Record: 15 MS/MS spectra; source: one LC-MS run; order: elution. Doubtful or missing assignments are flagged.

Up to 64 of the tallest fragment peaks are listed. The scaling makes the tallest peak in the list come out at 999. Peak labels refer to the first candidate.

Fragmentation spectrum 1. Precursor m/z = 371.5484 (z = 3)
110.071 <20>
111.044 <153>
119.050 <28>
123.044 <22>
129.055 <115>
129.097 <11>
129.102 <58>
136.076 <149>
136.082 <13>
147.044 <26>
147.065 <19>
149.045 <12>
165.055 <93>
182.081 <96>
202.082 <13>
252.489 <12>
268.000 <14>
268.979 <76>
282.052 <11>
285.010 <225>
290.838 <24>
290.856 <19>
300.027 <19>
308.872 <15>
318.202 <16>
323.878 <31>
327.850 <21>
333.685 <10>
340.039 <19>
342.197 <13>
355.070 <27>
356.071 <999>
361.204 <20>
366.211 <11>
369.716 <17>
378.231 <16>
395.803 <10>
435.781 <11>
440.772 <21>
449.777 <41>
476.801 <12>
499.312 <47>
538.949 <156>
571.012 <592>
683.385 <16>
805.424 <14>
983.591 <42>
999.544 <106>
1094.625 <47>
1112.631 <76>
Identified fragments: -
Sequence: unknown

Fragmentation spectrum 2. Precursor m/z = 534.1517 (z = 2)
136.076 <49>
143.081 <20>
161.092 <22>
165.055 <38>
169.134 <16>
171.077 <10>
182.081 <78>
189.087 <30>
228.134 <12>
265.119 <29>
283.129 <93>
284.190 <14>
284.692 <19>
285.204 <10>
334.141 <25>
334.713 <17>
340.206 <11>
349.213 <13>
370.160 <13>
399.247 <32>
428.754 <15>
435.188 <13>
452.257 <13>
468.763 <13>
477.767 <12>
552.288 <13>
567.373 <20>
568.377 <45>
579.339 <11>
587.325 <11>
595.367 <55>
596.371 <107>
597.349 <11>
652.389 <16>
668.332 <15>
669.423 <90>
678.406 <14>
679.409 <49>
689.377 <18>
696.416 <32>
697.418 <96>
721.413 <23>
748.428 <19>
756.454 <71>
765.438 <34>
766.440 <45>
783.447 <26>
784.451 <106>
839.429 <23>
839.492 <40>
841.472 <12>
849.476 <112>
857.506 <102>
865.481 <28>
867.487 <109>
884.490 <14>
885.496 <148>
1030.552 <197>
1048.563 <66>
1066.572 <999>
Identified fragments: -
Sequence: not identified
Part of the spectrum fits: RKNPVTSTY/2 at m/z 533.29, with y1+ 182.081, y2+ 283.129, b2+ 285.204, y3+ 370.160, b3+ 399.247, b5+ 595.367, b6+ 696.416, b7+ 783.447, b8+ 884.490

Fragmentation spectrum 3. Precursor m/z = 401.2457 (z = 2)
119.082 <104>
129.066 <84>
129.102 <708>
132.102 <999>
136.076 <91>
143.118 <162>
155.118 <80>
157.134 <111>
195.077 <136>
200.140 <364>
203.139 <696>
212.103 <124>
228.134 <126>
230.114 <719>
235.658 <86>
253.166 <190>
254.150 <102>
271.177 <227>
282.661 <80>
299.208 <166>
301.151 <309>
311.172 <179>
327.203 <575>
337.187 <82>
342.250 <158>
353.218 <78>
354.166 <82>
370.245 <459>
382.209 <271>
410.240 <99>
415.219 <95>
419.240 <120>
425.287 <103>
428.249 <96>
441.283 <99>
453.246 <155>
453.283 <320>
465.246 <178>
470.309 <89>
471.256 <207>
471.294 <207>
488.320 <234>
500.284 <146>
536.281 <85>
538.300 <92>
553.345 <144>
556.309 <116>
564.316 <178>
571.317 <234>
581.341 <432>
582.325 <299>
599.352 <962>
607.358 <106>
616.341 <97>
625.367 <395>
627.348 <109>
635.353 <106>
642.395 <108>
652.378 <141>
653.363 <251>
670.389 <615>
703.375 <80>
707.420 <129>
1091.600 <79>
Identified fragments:
y1+	132.102
y2+	203.139
b2+	200.140
b3+	271.177
b4+	370.245
b5+	471.294
b6+	599.352
b7+	670.389
y4-NH3+	415.219
b3-H2O+	253.166
b3-NH3+	254.150
b4-NH3+	353.218
b5-H2O+	453.283
b6-H2O+	581.341
b6-NH3+	582.325
b7-H2O+	652.378
b7-NH3+	653.363
a4+	342.250
a7+	642.395
int. TQ-H2O	212.103
int. TQ	230.114
int. KAV	299.208
int. TQA	301.151
Sequence: AKAVTQAL
Estimated probability: 0.95
Formula: C35H64N10O11
Monoisotopic mass: 800.4756 Da

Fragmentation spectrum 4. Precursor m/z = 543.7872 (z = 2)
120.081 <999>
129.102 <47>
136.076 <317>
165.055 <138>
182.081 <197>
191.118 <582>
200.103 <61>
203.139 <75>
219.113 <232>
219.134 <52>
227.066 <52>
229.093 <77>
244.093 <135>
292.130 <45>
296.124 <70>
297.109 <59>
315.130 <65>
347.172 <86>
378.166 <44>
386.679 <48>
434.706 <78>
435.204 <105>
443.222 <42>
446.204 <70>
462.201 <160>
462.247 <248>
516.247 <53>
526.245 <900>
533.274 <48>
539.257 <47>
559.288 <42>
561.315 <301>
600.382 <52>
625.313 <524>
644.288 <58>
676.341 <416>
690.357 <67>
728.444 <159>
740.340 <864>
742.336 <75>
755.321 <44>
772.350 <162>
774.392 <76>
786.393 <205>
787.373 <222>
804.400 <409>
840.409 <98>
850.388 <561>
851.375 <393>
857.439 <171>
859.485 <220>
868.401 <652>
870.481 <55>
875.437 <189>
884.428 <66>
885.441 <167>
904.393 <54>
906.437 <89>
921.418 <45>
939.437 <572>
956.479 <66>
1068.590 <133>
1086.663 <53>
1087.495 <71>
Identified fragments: -
Sequence: none found
Part of the spectrum fits: FAQDVGRM[+15.9949]F/2 at m/z 543.76, with b2+ 219.113, b3+ 347.172, b4+ 462.201, y4+ 526.245, y5+ 625.313, y6+ 740.340, b7+ 774.392, y7+ 868.401, y8+ 939.437

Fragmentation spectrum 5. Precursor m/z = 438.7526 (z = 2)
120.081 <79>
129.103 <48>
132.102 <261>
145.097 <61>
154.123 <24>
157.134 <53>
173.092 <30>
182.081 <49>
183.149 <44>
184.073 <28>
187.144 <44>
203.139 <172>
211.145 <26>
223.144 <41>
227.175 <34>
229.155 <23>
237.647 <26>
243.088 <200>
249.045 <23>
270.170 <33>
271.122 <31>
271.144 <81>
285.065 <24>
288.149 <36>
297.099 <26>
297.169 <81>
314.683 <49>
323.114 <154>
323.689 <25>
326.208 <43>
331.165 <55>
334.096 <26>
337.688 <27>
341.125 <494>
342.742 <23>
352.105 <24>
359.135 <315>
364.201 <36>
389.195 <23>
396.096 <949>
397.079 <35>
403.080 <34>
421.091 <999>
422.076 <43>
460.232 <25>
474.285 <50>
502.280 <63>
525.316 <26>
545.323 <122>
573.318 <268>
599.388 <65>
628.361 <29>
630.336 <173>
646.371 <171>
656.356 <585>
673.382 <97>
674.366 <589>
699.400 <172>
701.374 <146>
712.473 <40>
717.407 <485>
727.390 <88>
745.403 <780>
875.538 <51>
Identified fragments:
y1+	132.102
y2+	203.139
b2+	288.149
b3+	389.195
b4+	502.280
b5+	573.318
b6+	674.366
b6++	337.688
b7+	745.403
b2-NH3+	271.122
b6-H2O+	656.356
b7-H2O+	727.390
b7-H2O++	364.201
a4+	474.285
a5+	545.323
a6+	646.371
a7+	717.407
Sequence: MRTIATAL
Estimated probability: 0.95
Formula: C37H69N11O11S
Monoisotopic mass: 875.4899 Da

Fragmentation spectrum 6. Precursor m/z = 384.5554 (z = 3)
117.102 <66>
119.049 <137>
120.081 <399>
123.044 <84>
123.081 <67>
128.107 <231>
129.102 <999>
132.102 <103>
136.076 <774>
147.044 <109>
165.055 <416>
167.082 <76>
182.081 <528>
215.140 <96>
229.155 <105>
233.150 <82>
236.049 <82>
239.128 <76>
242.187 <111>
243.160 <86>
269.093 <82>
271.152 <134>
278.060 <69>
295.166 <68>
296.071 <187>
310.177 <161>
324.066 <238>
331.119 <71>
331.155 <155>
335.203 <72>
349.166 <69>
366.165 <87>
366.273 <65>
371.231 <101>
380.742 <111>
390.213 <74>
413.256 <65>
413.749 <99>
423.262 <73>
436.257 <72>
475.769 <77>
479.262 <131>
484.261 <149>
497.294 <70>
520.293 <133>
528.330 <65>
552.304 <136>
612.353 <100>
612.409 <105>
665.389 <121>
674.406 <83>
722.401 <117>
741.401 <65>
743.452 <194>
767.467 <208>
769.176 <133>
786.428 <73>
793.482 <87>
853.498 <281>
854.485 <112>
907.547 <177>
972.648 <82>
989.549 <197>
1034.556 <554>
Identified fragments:
y1+	182.081
y2+	295.166
y4+	552.304
y5+	665.389
y6+	793.482
int. IKE	371.231
immonium Y	136.076
Sequence: VQMKIKELY
Estimated probability: 0.98
Formula: C53H90N12O14S
Monoisotopic mass: 1150.6420 Da

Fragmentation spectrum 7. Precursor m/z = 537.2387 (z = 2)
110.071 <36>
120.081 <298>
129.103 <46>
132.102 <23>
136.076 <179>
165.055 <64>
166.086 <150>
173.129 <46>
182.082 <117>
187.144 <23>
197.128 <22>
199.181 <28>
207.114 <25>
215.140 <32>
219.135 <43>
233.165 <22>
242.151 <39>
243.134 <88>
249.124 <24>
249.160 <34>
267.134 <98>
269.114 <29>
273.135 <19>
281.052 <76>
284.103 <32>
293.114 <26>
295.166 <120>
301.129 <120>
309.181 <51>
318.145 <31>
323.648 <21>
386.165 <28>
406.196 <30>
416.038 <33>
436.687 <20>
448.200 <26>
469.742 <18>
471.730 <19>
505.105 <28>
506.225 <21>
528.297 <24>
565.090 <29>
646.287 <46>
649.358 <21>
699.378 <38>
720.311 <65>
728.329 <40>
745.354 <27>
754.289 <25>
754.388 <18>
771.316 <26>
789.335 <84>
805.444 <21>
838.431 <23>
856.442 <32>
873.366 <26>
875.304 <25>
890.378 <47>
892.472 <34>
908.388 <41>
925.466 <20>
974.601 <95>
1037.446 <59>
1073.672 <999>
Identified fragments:
y1+	166.086
y2+	267.134
b2+	301.129
b3+	448.200
b6+	720.311
b8+	908.388
y2-H2O+	249.124
b7-H2O+	789.335
b8-H2O+	890.378
a2+	273.135
immonium H	110.071
immonium F	120.081
immonium Y	136.076
Sequence: YHFGNTSTF
Estimated probability: 0.90
Formula: C50H64N12O15
Monoisotopic mass: 1072.4614 Da

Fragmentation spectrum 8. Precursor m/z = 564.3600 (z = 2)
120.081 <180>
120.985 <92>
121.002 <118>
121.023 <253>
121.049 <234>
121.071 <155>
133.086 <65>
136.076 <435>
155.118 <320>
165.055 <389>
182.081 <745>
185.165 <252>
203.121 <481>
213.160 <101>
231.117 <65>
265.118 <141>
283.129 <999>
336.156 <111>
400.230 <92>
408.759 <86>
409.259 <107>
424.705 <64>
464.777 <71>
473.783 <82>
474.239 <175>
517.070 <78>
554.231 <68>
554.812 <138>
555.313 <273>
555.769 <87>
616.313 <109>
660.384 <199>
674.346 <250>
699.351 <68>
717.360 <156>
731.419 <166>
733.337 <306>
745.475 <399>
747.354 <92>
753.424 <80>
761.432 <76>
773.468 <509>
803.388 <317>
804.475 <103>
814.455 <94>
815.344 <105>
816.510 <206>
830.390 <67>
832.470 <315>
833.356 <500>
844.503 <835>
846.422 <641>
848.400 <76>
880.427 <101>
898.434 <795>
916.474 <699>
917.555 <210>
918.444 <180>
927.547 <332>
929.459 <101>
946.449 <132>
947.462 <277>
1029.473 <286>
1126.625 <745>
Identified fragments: -
Sequence: no peptide assigned
Part of the spectrum fits: VMDKMQLTY/2 at m/z 564.78, with y1+ 182.081, b2+ 231.117, y2+ 283.129, b4+ 474.239, b6+ 733.337, b7+ 846.422, y7+ 898.434, b8+ 947.462, y8+ 1029.473

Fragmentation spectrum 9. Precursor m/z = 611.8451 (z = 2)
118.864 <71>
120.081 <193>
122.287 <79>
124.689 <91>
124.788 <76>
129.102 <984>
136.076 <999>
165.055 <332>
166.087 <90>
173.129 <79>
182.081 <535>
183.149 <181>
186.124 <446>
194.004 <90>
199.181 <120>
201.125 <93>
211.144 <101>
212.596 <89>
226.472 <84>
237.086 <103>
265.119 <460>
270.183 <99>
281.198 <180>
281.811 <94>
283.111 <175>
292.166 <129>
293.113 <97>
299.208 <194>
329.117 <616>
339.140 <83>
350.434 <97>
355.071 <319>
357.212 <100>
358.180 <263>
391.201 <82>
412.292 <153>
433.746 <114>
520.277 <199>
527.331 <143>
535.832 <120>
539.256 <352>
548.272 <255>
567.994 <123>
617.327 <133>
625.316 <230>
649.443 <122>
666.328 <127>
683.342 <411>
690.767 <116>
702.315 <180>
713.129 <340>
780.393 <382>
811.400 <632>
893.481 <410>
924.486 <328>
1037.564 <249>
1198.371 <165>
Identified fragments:
y1+	182.081
y5+	625.316
y6+	811.400
y7+	924.486
y8+	1037.564
b2+	186.124
b3+	299.208
b4+	412.292
b3-H2O+	281.198
int. IWKV	527.331
immonium Y	136.076
Sequence: GKLIWKVTDY
Estimated probability: 0.95
Formula: C59H91N13O15
Monoisotopic mass: 1221.6758 Da
Likely co-fragmented peptide: YKVEYPIM[+15.9949]Y/2 at m/z 611.30, with b2+ 292.166, y2+ 329.117, b4+ 520.277, y4+ 539.256, b5+ 683.342, y5+ 702.315, b6+ 780.393, b7+ 893.481

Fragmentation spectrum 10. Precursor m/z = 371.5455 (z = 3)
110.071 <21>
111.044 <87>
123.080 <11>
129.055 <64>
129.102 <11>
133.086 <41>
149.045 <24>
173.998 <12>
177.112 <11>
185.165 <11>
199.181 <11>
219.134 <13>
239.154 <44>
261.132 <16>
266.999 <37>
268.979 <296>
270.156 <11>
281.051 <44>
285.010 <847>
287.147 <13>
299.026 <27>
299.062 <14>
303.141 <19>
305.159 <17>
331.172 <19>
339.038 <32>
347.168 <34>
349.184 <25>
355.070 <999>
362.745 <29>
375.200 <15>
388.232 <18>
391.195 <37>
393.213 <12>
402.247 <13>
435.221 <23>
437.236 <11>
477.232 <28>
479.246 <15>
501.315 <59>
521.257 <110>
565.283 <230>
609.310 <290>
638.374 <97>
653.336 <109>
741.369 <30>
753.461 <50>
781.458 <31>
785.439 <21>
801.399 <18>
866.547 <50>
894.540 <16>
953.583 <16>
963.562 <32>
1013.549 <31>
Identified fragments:
y3+	388.232
y4+	501.315
y5+	638.374
y6+	785.439
y8+	1013.549
a2+	185.165
immonium H	110.071
Sequence: VLDFHLNRV
Estimated probability: 0.90
Formula: C51H81N15O13
Monoisotopic mass: 1111.6138 Da

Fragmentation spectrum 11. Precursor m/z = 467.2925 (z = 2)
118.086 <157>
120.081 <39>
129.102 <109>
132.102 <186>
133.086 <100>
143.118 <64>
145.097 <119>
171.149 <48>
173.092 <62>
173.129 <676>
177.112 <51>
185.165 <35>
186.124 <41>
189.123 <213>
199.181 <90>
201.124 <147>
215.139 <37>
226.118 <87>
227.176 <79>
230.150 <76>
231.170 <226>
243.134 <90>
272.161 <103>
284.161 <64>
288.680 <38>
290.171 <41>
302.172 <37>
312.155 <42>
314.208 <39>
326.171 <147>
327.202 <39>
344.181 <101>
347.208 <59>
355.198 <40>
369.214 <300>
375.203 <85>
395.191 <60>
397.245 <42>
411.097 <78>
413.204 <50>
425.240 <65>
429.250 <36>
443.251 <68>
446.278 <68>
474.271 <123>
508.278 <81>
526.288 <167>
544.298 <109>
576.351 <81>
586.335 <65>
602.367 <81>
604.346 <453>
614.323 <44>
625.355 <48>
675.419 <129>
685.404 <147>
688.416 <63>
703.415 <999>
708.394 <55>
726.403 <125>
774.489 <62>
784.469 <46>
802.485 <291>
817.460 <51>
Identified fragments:
y1+	132.102
y2+	231.170
b2+	230.150
b6+	604.346
b7+	703.415
b8+	802.485
b6-H2O+	586.335
b7-H2O+	685.404
b8-H2O+	784.469
a6+	576.351
a7+	675.419
a8+	774.489
int. GGIV	327.202
int. FGGI	375.203
immonium F	120.081
Sequence: TKFGGIVVL
Estimated probability: 0.85
Lower-ranked matches: something else, 0.15
Formula: C45H76N10O11
Monoisotopic mass: 932.5695 Da

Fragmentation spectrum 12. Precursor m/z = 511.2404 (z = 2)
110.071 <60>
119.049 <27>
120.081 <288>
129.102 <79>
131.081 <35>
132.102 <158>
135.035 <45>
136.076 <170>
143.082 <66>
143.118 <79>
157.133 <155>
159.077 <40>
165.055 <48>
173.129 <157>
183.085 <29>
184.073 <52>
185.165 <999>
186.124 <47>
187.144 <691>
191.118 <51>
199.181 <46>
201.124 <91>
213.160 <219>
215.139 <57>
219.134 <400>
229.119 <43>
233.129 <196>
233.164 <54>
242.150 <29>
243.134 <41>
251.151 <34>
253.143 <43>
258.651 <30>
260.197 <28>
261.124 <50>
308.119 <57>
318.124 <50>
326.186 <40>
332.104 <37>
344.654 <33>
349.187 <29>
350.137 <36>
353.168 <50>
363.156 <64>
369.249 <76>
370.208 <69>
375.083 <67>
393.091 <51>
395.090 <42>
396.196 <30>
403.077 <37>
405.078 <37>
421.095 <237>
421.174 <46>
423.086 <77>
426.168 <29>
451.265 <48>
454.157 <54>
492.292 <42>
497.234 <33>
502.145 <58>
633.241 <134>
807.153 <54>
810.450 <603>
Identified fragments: -
Sequence: unassigned

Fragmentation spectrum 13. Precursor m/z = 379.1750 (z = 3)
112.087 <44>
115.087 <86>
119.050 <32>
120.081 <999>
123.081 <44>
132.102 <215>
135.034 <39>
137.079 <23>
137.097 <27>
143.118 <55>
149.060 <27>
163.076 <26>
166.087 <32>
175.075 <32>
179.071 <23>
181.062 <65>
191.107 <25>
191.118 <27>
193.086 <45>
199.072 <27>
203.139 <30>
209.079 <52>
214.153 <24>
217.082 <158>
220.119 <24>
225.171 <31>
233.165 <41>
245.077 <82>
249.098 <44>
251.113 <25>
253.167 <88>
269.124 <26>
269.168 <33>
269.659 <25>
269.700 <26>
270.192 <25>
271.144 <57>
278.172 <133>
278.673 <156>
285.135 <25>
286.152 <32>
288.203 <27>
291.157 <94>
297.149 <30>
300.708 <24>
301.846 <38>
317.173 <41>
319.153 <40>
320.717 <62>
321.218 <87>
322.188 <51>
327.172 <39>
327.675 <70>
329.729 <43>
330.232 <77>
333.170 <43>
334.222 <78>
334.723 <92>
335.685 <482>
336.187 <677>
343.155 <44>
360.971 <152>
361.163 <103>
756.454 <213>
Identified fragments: -
Sequence: unidentified

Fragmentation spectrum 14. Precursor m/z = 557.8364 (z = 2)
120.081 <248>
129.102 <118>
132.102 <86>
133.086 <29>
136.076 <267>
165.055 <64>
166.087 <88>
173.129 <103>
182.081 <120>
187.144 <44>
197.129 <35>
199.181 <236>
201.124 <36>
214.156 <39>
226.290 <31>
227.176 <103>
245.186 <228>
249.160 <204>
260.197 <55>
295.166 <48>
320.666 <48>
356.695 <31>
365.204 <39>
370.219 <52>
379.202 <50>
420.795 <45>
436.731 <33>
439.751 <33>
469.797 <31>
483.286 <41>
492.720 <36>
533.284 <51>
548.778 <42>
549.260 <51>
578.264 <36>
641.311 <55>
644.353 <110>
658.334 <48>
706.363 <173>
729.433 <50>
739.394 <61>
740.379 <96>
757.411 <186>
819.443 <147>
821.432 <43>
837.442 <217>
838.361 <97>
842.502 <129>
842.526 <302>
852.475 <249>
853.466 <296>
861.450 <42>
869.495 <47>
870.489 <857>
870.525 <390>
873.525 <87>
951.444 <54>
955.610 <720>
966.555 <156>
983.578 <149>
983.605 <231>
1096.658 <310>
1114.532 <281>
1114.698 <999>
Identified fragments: -
Sequence: unknown

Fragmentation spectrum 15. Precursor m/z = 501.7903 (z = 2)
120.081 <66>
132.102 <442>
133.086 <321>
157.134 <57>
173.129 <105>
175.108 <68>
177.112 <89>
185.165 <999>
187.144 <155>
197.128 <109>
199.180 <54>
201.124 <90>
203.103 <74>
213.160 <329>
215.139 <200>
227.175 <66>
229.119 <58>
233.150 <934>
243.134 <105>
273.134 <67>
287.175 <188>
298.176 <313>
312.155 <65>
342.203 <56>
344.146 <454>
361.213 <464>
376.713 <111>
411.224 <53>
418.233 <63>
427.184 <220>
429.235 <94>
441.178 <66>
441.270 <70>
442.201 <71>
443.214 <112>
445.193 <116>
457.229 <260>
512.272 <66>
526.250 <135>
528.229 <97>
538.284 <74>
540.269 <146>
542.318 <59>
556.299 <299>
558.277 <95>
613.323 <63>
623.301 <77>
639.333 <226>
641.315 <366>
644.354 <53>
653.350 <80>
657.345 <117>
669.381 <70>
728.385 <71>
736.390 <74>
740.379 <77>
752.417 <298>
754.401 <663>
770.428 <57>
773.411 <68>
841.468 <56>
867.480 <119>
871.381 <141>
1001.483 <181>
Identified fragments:
y1+	132.102
y2+	233.150
b2+	215.139
b4+	445.193
b5+	558.277
b6+	657.345
b7+	770.428
b2-H2O+	197.128
b3-H2O+	312.155
b4-H2O+	427.184
b5-H2O+	540.269
b6-H2O+	639.333
b7-H2O+	752.417
a2+	187.144
int. IDD	344.146
int. DIVL	441.270
int. DDIV	443.214
int. IDDI	457.229
Sequence: TIDDIVLTI
Estimated probability: 0.90
Formula: C45H79N9O16
Monoisotopic mass: 1001.5645 Da

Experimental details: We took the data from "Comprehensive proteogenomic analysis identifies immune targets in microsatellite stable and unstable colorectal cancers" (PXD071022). The sample was prepared from Homo sapiens. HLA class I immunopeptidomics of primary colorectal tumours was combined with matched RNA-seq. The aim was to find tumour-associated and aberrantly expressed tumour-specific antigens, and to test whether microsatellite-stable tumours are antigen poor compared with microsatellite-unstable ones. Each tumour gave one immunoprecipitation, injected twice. Sample conditions: material: primary tumor tissue (colon); clinical group: colorectal adenocarcinoma; extract: HLA class I peptides (W6/32 immunoprecipitation). Keep in mind that nobody digested this sample with a protease before measuring it. Instrument = Orbitrap Ascend.